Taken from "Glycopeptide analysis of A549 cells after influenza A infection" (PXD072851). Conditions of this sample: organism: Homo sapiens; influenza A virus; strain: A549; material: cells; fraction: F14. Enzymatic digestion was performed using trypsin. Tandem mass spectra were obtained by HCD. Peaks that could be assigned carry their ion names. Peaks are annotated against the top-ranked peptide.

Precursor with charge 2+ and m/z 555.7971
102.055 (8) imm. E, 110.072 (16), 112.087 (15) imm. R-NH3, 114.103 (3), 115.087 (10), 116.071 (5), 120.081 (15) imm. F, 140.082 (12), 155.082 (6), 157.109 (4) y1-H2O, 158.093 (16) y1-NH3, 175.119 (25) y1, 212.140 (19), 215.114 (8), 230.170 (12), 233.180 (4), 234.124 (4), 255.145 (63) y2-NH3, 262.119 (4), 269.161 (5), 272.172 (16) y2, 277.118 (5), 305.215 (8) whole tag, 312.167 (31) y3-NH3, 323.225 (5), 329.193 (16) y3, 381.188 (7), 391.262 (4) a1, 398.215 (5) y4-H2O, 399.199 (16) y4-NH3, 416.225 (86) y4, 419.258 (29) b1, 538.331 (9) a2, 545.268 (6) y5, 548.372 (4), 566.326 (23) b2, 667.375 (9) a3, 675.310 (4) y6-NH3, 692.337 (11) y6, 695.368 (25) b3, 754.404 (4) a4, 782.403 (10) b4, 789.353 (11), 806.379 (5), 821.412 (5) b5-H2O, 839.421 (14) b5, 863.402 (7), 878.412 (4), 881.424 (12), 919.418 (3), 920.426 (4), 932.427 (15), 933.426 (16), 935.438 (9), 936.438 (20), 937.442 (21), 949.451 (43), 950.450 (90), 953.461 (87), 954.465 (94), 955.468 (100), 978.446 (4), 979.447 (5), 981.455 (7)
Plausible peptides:
1. [TMTpro]-NFESGPR | firm, 99%
Modified residues: a TMTpro tag on the N-terminus | Elemental formula: C42[13C]7H76N12[15N]2O15 | Monoisotopic mass: 1109.5790 Da | Precursor error: +0.6 ppm | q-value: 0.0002 | Source protein: E3 ubiquitin-protein ligase RBBP6 (RBBP6, Q7Z6E9) | Protein positions: 181-187 | Taxon: Homo sapiens | Neutral mass: 1109.580 Da | Order not fixed by the main ion series: none